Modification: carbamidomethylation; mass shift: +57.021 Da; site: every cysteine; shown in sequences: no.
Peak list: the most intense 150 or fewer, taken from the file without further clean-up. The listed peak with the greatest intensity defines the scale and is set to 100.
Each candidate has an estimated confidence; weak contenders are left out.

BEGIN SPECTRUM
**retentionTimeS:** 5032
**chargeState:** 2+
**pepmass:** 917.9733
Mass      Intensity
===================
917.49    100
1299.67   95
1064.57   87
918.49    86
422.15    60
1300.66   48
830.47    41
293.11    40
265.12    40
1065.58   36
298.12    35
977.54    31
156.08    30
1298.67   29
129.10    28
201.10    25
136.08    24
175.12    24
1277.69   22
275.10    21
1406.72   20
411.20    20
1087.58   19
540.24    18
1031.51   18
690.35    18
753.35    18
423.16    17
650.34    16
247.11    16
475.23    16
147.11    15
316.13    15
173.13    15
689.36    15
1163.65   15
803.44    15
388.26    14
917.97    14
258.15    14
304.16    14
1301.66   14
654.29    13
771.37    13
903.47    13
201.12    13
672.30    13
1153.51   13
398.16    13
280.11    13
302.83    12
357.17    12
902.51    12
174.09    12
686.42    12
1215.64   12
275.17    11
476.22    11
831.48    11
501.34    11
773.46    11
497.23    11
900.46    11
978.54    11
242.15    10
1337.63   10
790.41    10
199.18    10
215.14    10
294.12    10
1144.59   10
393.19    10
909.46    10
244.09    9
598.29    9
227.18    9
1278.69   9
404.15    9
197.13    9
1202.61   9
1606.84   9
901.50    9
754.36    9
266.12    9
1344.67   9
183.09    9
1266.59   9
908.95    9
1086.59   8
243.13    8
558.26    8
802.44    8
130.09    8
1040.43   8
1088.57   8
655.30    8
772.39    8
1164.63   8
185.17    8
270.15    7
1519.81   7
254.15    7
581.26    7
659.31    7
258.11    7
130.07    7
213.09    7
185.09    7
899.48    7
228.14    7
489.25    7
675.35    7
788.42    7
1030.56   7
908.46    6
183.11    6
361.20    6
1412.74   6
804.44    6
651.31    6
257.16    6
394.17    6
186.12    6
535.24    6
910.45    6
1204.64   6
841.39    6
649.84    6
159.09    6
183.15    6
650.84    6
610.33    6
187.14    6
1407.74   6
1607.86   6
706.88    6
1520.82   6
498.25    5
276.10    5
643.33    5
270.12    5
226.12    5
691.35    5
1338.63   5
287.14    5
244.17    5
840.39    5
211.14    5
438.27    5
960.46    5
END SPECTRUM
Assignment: [+42.0106]-WSIENVSFGSGGALLQK (85%)
Mods: acetylation on the N-terminus | Chemical formula: C83H127N21O26 | Calculated mass: 1833.9261 Da | Share of listed intensity explained: 32% | Cleavages seen: 14 of 16 | From protein: Nicotinamide phosphoribosyltransferase (Nampt, Q99KQ4) | Protein positions: 373-389 | Species: Mus musculus | Order taken from the database: G11-A13
Matched peaks: 147.11 y1 | 275.17 y2 | 388.26 y3 | 501.34 y4 | 686.42 y7 | 773.46 y8 | 830.47 y9 | 977.54 y10 | 1064.57 y11 | 1163.65 y12 | 1277.69 y13 | 1406.72 y14 | 1519.81 y15 | 1606.84 y16 | 316.13 b2 | 558.26 b4 | 672.30 b5 | 771.37 b6 | 129.10 y1-H2O | 130.09 y1-NH3 | 257.16 y2-H2O | 258.15 y2-NH3 | 298.12 b2-H2O | 411.20 b3-H2O | 540.24 b4-H2O | 654.29 b5-H2O | 753.35 b6-H2O | 840.39 b7-H2O | 201.10 a1 | 917.97 precursor²⁺ | 242.15 GAL internal | 357.17 IEN internal | 159.09 imm(W) | 754.36 b6-H2O iso1 | 831.48 y9 iso1 | 978.54 y10 iso1 | 1065.58 y11 iso1 | 1278.69 y13 iso1 | 1407.74 y14 iso1 | 1520.82 y15 iso1

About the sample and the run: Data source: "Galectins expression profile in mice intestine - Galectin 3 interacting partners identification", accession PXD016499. This sample is of Mus musculus origin. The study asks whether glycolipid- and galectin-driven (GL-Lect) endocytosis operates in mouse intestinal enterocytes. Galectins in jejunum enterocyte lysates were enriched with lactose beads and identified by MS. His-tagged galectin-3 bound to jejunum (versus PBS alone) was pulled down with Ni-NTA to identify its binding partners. Jejunum enterocyte lysates (Triton X-100/NP40); lactose-agarose pull-down with on-bead trypsin/LysC digestion, or Gal3-His Ni-NTA pull-down, SDS-PAGE band, in-gel digestion, StageTip desalting; nanoLC-MS/MS on Q Exactive HF-X or Orbitrap Fusion. Recorded for this sample: strain: C57BL/6; material: jejunum enterocytes. The protease here was trypsin. Tandem mass spectra were obtained by HCD.